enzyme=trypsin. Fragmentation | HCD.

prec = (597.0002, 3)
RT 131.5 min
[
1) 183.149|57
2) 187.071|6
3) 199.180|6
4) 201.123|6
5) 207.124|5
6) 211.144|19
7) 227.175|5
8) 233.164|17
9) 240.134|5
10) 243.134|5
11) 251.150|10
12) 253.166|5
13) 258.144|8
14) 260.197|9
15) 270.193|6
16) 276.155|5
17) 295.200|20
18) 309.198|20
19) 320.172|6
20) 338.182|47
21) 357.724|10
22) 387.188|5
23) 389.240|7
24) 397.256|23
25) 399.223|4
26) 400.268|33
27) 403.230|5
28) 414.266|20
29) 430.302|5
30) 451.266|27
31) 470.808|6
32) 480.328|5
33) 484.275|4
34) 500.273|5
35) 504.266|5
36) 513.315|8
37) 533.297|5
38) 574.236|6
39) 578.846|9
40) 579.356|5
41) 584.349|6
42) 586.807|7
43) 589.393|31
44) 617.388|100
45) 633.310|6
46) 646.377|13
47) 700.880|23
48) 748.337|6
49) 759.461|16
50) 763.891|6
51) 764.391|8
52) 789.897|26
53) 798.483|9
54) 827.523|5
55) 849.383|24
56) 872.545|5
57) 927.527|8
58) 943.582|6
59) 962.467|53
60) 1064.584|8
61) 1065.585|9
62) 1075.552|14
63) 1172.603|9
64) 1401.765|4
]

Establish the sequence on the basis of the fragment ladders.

The neutral mass of the precursor (m/z 597.0002, 3+) is 1787.979 Da.

Reading the y ions from the C-terminus, with water plus a proton (19.018) as the start:
y2 276.155: +257.137 = a mass that would fit E + K, or R + T
y3 389.240: +113.085 = L/I
y4 504.266: +115.026 = D
y5 633.310: +129.044 = E
y6 748.337: +115.027 = D
y7 849.383: +101.046 = T
y8 962.467: +113.084 = L/I
y9 1075.552: +113.085 = L/I
y10 1172.603: +97.051 = P
Last y -> MH+ (whole peptide): 616.38 = a gap (residues unknown)

The b ions, taken from the N-terminus, build up from a proton (1.007):
b2 270.193: +269.186 = a mass that would fit L/I + R
b4 480.328: +210.135 = a mass that would fit L/I + P
b5 617.388: +137.060 = H
b7 827.523: +210.135 = a mass that would fit L/I + P

Combined: <269.186><210.135>HPLLTDEDL<257.137>. These steps give only the mass of each gap. L is written for L/I.

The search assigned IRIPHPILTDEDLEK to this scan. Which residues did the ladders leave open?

269.186: IR, 269.185 by calculation
210.135: IP, 210.137 by calculation
257.137: EK, 257.138 by calculation
Its calculated mass is 1787.978 Da, and the precursor gives 1787.979.

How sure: near certain
Peak identities: 276.155 (y2+), 389.240 (y3+), 504.266 (y4+), 633.310 (y5+), 748.337 (y6+), 849.383 (y7+), 962.467 (y8+), 1075.552 (y9+), 1172.603 (y10+), 586.807 (y10++), 270.193 (b2+), 480.328 (b4+), 617.388 (b5+), 309.198 (b5++), 357.724 (b6++), 827.523 (b7+), 414.266 (b7++), 470.808 (b8++), 578.846 (b10++), 700.880 (b12++), 258.144 (y2-H2O+), 253.166 (b2-NH3+), 589.393 (a5+), 183.149 (IP-CO internal), 199.180 (IL-CO internal), 211.144 (IP internal), 227.175 (IL internal), 243.134 (LE internal)